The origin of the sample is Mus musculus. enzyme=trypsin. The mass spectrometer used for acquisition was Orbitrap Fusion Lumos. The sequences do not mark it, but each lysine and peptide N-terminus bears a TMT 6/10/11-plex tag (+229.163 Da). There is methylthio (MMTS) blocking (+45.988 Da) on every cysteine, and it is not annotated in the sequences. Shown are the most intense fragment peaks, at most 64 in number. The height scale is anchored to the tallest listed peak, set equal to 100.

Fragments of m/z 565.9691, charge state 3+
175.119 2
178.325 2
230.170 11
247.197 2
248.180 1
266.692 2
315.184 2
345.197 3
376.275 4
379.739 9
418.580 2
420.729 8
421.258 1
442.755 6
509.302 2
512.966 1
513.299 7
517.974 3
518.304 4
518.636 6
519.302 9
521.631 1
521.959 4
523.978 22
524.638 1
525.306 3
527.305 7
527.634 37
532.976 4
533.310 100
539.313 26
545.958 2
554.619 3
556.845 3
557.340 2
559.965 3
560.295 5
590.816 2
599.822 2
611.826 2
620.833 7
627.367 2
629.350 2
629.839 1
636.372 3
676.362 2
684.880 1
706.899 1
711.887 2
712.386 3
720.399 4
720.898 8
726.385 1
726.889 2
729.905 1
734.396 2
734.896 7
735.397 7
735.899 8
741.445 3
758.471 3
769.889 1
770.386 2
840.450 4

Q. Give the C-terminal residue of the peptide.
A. Lysine, written K.

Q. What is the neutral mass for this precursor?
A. 1694.885 Da, found by subtracting 1.00728 from the m/z and multiplying the difference by 3.

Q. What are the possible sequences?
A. DAGRQT[+79.9663]PERK
Certainty: 0.99

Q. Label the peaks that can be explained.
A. 376.28 (y1 +K); 266.69 (y2²⁺ +R); 758.47 (y4 +PE); 379.74 (y4²⁺); 676.36 (y9²⁺); 345.20 (b1 +D); 629.35 (b4 +AGR); 315.18 (b4²⁺); 741.45 (y4-NH3); 421.26 (y5-H3PO4²⁺); 627.37 (y9-H3PO4²⁺); 840.45 (b6-H3PO4); 420.73 (b6-H3PO4²⁺); 611.83 (b9-H3PO4²⁺); 533.31 (prec-H3PO4³⁺); 559.97 (prec-H2O³⁺); 560.30 (prec-NH3³⁺); 230.17 (tag ion)

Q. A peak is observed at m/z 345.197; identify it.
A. That's b1 at m/z 345.197, in other words the first residue (D), charge 1+.

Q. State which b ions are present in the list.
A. b1 and b4.

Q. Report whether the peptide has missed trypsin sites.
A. Yes: after R4 and R9 (2 in all).

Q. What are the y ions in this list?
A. y1, y2, y4 and y9.